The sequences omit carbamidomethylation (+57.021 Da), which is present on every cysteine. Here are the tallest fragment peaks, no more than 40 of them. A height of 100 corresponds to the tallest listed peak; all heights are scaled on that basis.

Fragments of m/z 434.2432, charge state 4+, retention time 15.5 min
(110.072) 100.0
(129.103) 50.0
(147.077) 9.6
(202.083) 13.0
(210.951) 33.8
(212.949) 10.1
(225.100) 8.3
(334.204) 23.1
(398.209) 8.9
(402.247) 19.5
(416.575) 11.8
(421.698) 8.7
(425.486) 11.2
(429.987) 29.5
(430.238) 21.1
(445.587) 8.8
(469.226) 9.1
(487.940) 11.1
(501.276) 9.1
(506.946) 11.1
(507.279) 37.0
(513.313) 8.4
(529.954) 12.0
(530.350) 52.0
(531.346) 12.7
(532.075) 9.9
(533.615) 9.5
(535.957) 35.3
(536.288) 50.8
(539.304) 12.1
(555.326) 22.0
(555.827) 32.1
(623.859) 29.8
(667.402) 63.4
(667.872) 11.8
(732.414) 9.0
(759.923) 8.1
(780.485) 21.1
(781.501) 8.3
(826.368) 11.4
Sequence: KSGGASHSELIHNLRK
Conf.: 99%
Calculated monoisotopic mass: 1732.9333 Da | Bond coverage: 9 of 15 | Source protein: Protein-L-isoaspartate(D-aspartate) O-methyltransferase (PCMT1, P22061) | Protein positions: 4-19 | Observed mass: 1732.944 Da | Order not fixed by the main ion series: G4-S6, S8-L10, N13-R15
Ion assignments: 530.350 -> y4, 667.402 -> y5, 334.204 -> y5 2+, 780.485 -> y6, 555.326 -> y9 2+, 623.859 -> y10 2+, 487.940 -> y13 3+, 759.923 -> y14 2+, 506.946 -> y14 3+, 535.957 -> y15 3+, 529.954 -> b15 3+, 129.103 -> y1-H2O, 513.313 -> y4-NH3, 469.226 -> b10-NH3 2+, 429.987 -> precursor-NH3 4+, 202.083 -> internal SGG, 225.100 -> internal SH, 110.072 -> imm(H), 430.238 -> precursor-NH3 4+ isotope, 536.288 -> y15 3+ isotope

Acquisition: The sample derives from Homo sapiens. The fragments were produced by HCD.